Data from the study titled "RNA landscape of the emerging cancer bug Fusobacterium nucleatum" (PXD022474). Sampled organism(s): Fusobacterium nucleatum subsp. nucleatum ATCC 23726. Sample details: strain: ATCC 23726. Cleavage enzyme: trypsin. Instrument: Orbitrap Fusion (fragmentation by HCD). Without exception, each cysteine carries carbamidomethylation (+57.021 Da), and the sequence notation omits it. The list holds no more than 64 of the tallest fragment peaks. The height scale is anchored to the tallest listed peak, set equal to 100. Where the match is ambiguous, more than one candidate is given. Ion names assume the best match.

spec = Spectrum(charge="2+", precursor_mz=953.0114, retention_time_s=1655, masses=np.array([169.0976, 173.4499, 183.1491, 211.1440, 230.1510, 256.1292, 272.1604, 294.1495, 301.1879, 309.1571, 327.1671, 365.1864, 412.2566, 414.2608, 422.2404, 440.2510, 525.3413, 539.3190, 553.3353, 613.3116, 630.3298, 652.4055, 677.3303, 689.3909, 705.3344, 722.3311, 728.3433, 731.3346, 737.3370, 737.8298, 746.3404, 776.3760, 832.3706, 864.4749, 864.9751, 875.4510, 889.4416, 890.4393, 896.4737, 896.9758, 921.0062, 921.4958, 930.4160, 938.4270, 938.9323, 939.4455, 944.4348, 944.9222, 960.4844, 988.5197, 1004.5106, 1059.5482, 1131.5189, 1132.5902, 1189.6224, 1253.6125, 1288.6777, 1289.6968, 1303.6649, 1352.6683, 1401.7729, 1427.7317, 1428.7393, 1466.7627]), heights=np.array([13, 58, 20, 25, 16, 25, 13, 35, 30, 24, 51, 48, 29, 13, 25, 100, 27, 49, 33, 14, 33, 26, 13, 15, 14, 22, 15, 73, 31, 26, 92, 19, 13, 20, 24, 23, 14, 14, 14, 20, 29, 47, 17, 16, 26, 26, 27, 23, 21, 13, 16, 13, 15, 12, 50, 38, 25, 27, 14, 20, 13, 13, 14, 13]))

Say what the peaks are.
y2 at 294.1495 | y3 at 365.1864 | y9 at 939.4455 | y12 at 1253.6125 | y13 at 1352.6683 | y18^2 at 896.4737 | b2 at 211.1440 | b5 at 440.2510 | b6 at 553.3353 | b7 at 652.4055 | b15 at 1427.7317 | y2-CH4SO at 230.1510 | y3-CH4SO at 301.1879 | y10-CH4SO at 1004.5106 | y12-CH4SO at 1189.6224 | y14-CH4SO at 1401.7729 | y18-CH4SO^2 at 864.4749 | b5-H2O at 422.2404 | a2 at 183.1491 | a5 at 412.2566 | a6 at 525.3413 | internal PAS at 256.1292 | internal SAL at 272.1604 | internal PASA at 327.1671 | internal PASALV at 539.3190 | y18-CH4SO^2 13C at 864.9751 | y18^2 13C at 896.9758 | b15 13C at 1428.7393

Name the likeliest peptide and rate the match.
#1 IPASALVGKEGEGFAIAM[Oxidation]K (high)

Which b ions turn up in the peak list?
b2, b5, b6, b7 and b15.